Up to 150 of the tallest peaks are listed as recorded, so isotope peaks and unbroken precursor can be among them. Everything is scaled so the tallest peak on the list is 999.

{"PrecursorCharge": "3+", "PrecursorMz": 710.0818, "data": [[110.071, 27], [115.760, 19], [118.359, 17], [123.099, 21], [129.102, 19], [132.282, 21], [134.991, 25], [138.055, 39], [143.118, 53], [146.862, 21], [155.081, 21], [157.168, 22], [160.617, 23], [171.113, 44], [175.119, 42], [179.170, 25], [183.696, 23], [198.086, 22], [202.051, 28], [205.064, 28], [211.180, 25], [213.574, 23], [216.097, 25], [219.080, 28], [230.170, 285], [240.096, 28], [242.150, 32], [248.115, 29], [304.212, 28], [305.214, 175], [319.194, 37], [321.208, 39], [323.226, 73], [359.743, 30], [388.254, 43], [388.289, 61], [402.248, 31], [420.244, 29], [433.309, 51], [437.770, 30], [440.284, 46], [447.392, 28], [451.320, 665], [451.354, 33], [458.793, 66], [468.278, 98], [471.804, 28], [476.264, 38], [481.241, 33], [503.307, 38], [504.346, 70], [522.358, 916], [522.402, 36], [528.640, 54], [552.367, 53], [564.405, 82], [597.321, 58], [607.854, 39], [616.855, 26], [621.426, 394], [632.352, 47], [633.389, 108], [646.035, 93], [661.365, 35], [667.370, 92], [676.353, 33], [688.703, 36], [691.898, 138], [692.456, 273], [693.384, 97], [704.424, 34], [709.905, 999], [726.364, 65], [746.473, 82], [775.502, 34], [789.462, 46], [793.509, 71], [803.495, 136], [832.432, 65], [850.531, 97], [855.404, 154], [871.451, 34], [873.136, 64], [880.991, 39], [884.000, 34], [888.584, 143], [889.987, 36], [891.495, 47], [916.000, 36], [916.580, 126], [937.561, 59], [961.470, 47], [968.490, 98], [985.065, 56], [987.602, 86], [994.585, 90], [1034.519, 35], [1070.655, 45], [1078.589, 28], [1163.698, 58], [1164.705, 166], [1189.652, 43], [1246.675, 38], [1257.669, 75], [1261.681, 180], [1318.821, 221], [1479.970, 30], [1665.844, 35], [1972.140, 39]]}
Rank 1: K(+304.21)AEIGIAM(+15.99)GSGTAVAK(+304.21)
Assignment confidence: 60%
Runners-up: (+304.21)-KAEIGIAM(+15.99)GSGTAVAK(+304.21), 40%
The site of the modification is ambiguous.
Annotated peaks (best match): 451.320 [y_1], 522.358 [y_2], 621.426 [y_3], 692.456 [y_4], 793.509 [y_5], 850.531 [y_6], 937.561 [y_7], 994.585 [y_8], 504.346 [b_2], 633.389 [b_3], 746.473 [b_4], 803.495 [b_5], 402.248 [b_5^2], 916.580 [b_6], 458.793 [b_6^2], 433.309 [y_1-H2O], 775.502 [y_5-H2O], 388.254 [y_5-H2O^2], 1070.655 [b_8-CH4SO], 1261.681 [b_10-NH3], 888.584 [a_6], 143.118 [int(IG-CO)], 171.113 [int(IG)], 205.064 [int(M(+15.99)G)], 219.080 [int(AM(+15.99))], 242.150 [int(GIA)], 305.214 [cleaved tag]

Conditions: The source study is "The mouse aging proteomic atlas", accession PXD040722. Sample organism: Mus musculus. Conditions of this sample: strain: C57BL/6J; genotype: wild type; mixed in run: ages 6, 15, 24 and 30 months. The protease here was trypsin. For these measurements the instrument was Orbitrap Fusion Lumos.